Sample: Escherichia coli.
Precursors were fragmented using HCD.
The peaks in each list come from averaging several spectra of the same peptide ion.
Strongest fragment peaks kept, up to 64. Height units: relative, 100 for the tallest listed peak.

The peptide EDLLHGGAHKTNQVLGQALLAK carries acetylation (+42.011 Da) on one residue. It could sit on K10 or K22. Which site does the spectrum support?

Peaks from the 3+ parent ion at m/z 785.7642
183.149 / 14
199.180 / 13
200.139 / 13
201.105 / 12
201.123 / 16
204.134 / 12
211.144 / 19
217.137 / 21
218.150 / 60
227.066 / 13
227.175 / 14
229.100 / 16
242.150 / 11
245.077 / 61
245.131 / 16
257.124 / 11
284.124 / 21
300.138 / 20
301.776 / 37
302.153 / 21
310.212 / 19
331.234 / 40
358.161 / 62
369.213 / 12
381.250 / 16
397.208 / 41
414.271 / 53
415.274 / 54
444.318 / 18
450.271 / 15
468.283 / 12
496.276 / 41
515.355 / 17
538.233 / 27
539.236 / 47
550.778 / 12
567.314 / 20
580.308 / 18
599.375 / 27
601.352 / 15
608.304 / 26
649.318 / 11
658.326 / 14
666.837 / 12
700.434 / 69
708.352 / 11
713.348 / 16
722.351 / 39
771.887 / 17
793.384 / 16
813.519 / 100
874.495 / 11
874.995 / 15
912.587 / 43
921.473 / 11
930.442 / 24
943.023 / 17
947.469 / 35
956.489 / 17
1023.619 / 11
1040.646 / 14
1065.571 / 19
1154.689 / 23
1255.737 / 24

The ions y2 at 218.150, y7 at 700.434 and y8 at 813.519 fit K10 and not K22. The modification is assigned to K10: EDLLHGGAHK(+42.01)TNQVLGQALLAK.

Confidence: near certain, 99%
Marked peaks:
199.180 → internal LL-CO
200.139 → y2-H2O
201.123 → y2-NH3
218.150 → y2
227.066 → b2-H2O
227.175 → internal LL
245.077 → b2
257.124 → internal GQA
331.234 → y3
358.161 → b3
444.318 → y4
515.355 → y5
550.778 → b10^2+
580.308 → a5
608.304 → b5
649.318 → b12-H2O^2+
658.326 → b12^2+
700.434 → y7
713.348 → b13-H2O^2+
722.351 → b7
771.887 → b14^2+
793.384 → b8
813.519 → y8
874.495 → y17^2+
874.995 → y17^2+ M+1
912.587 → y9
930.442 → b9
943.023 → y18^2+
956.489 → b18^2+
1023.619 → y10-NH3
1040.646 → y10
1154.689 → y11
1255.737 → y12